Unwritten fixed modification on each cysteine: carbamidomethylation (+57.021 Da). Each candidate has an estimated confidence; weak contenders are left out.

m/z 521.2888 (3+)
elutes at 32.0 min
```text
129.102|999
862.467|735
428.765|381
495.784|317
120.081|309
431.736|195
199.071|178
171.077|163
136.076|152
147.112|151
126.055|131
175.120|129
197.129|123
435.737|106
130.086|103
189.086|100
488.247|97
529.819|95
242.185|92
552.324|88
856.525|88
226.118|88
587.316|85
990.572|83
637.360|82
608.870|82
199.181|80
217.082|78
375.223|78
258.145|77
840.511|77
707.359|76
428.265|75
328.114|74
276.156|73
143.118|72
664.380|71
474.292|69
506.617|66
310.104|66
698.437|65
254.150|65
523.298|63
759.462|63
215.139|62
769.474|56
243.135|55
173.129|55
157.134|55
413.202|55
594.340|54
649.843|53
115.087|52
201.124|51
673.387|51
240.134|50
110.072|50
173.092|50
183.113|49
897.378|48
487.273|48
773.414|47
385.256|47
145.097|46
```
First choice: ESEIIKPQYVVEK
How sure: 99%
Modified residues: none
Formula: C71H116N16O23
Calculated mass: 1560.8399 Da
Precursor mass error: +3.0 ppm
Backbone bonds with an ion: 10 of 12
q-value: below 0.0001
Measured neutral mass: 1560.845 Da
Residues the ladder does not order: E1-S2, P7-Q8
Peaks accounted for:
147.112 → y1
276.156 → y2
375.223 → y3
474.292 → y4
637.360 → y5
862.467 → y7
431.736 → y7²⁺
990.572 → y8
495.784 → y8²⁺
552.324 → y9²⁺
608.870 → y10²⁺
673.387 → y11²⁺
217.082 → b2
129.102 → y1-H2O
130.086 → y1-NH3
258.145 → y2-H2O
487.273 → y8-NH3²⁺
664.380 → y11-H2O²⁺
199.071 → b2-H2O
328.114 → b3-H2O
189.086 → a2
488.247 → int PQYV
587.316 → int PQYVV
136.076 → imm Y

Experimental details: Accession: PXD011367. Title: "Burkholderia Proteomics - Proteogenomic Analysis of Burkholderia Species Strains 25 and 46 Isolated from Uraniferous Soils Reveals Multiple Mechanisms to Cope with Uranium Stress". The sample under study is from Burkholderia sp. H5.7(2011). Sample details: strain: SRS-46; genome: SAMN08567954; material: cells; treatment: uranyl nitrate; dose: 1000 µM uranium; time: 1 day; medium: 4 M medium with 0.04% yeast extract. Digestion protease: trypsin. Acquired on Q Exactive.